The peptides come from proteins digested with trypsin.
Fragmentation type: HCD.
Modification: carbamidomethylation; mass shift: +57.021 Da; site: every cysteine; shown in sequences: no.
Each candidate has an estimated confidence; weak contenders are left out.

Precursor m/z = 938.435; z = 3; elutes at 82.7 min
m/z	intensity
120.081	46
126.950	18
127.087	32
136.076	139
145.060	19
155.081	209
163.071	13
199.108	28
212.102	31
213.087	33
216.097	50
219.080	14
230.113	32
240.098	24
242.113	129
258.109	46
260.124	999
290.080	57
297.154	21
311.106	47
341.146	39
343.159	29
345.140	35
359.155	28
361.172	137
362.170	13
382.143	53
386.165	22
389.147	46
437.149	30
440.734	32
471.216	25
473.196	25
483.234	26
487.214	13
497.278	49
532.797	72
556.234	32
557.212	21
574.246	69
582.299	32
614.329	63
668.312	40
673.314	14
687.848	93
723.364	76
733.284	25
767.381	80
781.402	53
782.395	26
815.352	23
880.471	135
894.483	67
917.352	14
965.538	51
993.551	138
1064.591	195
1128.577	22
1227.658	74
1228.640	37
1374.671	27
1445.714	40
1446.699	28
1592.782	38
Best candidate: VPAAGWGQILAYM[+15.9949]AFCEVSQEQTPGS, probability 90%
Calculated mass: 2812.2837 Da
Bonds covered: 12 of 25
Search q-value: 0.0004
Measured neutral mass: 2812.283 Da
Cleavage: one end was not made by the enzyme
Stretches of unproven order: V1-W6, G7-Q8, C16-Q22, G25-S26
Labelled peaks: imm. F = 120.081; int PG-CO = 127.087; imm. Y = 136.076; y_2-H2O = 145.060; int PG = 155.081; y_2 = 163.071; int TP = 199.108; int QT-H2O = 212.102; int SQ = 216.097; int M[+15.9949]A = 219.080; int QT = 230.113; int QE-H2O = 240.098; y_3-H2O = 242.113; int QE = 258.109; y_3 = 260.124; int CE = 290.080; int PAAG = 297.154; int YM[+15.9949] = 311.106; int EQT-H2O = 341.146; y_4-H2O = 343.159; int SQE = 345.140; int EQT = 359.155; y_4 = 361.172; int AYM[+15.9949] = 382.143; int QEQ = 386.165; int CEV = 389.147; int FCE = 437.149; y_5-H2O = 471.216; int SQEQ = 473.196; int PAAGW = 483.234; int QEQT = 487.214; b_6 = 582.299; b_8 = 767.381; y_8-H2O = 815.352; b_9 = 880.471; b_10 = 993.551; b_11 = 1064.591; b_12 = 1227.658; b_13 = 1374.671; b_14 = 1445.714; b_15 = 1592.782